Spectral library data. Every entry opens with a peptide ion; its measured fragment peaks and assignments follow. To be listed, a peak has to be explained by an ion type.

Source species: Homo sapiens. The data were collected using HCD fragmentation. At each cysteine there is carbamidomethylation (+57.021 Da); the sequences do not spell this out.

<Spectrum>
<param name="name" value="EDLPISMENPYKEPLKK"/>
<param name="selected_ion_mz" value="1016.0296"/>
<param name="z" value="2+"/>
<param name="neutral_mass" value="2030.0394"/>
<mzs>129.103 130.087 147.113 183.150 211.145 227.067 242.187 245.077 275.208 280.166 298.177 339.240 340.151 358.161 389.219 437.205 455.214 485.345 540.304 550.288 558.261 568.299 596.378 614.388 637.320 672.302 728.402 732.384 742.485 828.447 828.945 837.452 893.994 1002.600 1007.023 1116.641 1245.686 1376.727 1463.759 1546.709 1576.852 1673.896</mzs>
<intensities>65 5 13 44 24 11 5 56 29 13 24 15 6 23 10 9 19 64 5 6 11 9 12 18 6 12 5 19 9 6 11 100 35 43 25 24 19 18 39 12 9 21</intensities>
<assignment>"y1-18" "y1-17" "y1" "internal LP-28" "internal LP" "b2-18" "internal LK" "b2" "y2" "internal PIS-18" "internal PIS" "internal PLK" "b3-18" "b3" "internal PYK" "b4-18" "b4" "y4" "a5" "b5-18" "internal PISME" "b5" "y5-18" "y5" "b6-18" "internal PISMEN" "internal PYKEPL" "y12^2" "y6" "y14-18^2" "y14-17^2" "y14^2" "y15^2" "y8" "prec-18^2" "y9" "y10" "y11" "y12" "b13" "y13" "y14"</assignment>
</Spectrum>
Certainty: 0.99

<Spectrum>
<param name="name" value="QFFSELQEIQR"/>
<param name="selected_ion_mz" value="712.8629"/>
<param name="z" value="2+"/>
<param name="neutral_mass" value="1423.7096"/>
<mzs>120.081 175.119 248.139 258.124 276.134 303.177 406.178 416.262 493.213 545.304 621.269 673.364 703.857 786.450 915.493 1002.526 1149.589</mzs>
<intensities>99 13 49 9 12 13 11 27 7 39 8 61 86 79 43 88 100</intensities>
<assignment>"Imm-F" "y1" "a2" "b2-18" "b2" "y2" "b3-17" "y3" "b4-17" "y4" "b5-18" "y5" "prec-18^2" "y6" "y7" "y8" "y9"</assignment>
</Spectrum>
Certainty: 0.99

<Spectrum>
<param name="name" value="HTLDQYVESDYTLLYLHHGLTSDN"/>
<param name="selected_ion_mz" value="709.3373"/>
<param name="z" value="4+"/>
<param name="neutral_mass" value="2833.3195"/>
<mzs>101.072 102.056 110.072 133.061 136.076 187.145 201.124 215.139 229.119 239.114 248.088 298.146 314.099 332.109 352.199 436.168 449.215 467.179 467.226 567.292 577.274 595.285 730.354 740.336 741.329 743.331 758.347 823.910 824.415 857.418 880.392 924.944 980.463 980.957 989.465 993.477 1269.623 1382.710 1483.756</mzs>
<intensities>5 7 12 7 100 5 7 7 8 11 4 3 4 4 3 4 4 5 11 3 6 51 8 6 5 8 37 3 4 6 8 5 4 6 8 7 10 4 3</intensities>
<assignment>"Imm-Q" "Imm-E" "Imm-H" "y1" "Imm-Y" "internal TL-28" "internal LD-28" "internal TL" "internal LD" "b2" "y2" "b5^2" "internal ESD-18" "internal ESD" "b3" "y4" "b4-18" "internal SDYT" "b4" "a5" "b5-18" "b5" "a6" "b6-18" "b6-17" "y7" "b6" "y14^2" "y14^2 isotope" "b7" "y8" "y16^2" "y17-18^2" "y17-17^2" "y17^2" "y9" "y11" "y12" "y13"</assignment>
</Spectrum>
Certainty: 0.99

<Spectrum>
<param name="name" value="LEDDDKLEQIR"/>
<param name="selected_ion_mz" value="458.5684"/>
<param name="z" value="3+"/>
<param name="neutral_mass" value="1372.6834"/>
<mzs>158.092 175.119 203.066 215.139 227.065 231.061 243.133 244.129 245.076 271.176 288.202 346.087 393.745 416.260 451.258 499.767 508.772 545.304 557.280 557.776 566.285 621.801 630.806 658.387 698.295 716.312 786.481 901.508 1016.538</mzs>
<intensities>4 26 4 52 6 7 21 11 4 4 11 4 19 26 30 5 24 77 8 11 81 52 69 100 7 5 19 10 4</intensities>
<assignment>"y1-17" "y1" "internal DD-28" "a2" "internal ED-18" "internal DD" "b2" "internal DK" "internal ED" "y2-17" "y2" "internal DDD" "y6^2" "y3" "y7^2" "y8-18^2" "y8^2" "y4" "y9-18^2" "y9-17^2" "y9^2" "y10-18^2" "y10^2" "y5" "b6-18" "b6" "y6" "y7" "y8"</assignment>
</Spectrum>
Certainty: 0.99

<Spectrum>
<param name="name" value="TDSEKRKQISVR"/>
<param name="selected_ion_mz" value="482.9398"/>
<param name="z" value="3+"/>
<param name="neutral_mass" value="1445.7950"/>
<mzs>101.071 102.056 112.087 175.119 189.087 199.071 217.082 286.104 292.679 304.115 361.221 410.915 443.784 449.257 474.310 476.936 499.319 507.831 563.846 572.353 602.364 606.861 607.359 615.868 664.378 664.872 673.382 730.460</mzs>
<intensities>6 6 3 16 30 3 30 3 3 3 9 50 13 22 9 30 3 45 3 18 6 5 12 100 7 9 41 4</intensities>
<assignment>"Imm-Q" "Imm-E" "Imm-R-17" "y1" "a2" "b2-18" "b2" "b3-18" "y5-18^2" "b3" "y3" "y10^3" "y7^2" "y11^3" "y4" "prec-18^3" "y8-17^2" "y8^2" "y9-17^2" "y9^2" "y5" "y10-18^2" "y10-17^2" "y10^2" "y11-18^2" "y11-17^2" "y11^2" "y6"</assignment>
</Spectrum>
Certainty: 0.99

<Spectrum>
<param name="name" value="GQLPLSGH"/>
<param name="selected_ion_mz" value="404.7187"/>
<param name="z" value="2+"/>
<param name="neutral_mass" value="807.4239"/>
<mzs>110.071 156.077 158.092 169.061 183.149 186.087 211.144 213.098 255.637 271.176 282.145 299.171 300.130 312.180 355.197 396.206 413.214 492.256 510.267 605.342 623.350</mzs>
<intensities>1 7 3 19 2 90 2 6 13 1 2 17 14 7 3 2 5 5 100 3 29</intensities>
<assignment>"Imm-H" "y1" "a2" "b2-17" "internal LP-28" "b2" "internal LP" "y2" "y5^2" "a3" "b3-17" "b3" "y3" "y6^2" "internal PLSG" "prec-17^2" "y4" "y5-18" "y5" "y6-18" "y6"</assignment>
</Spectrum>
Certainty: 0.99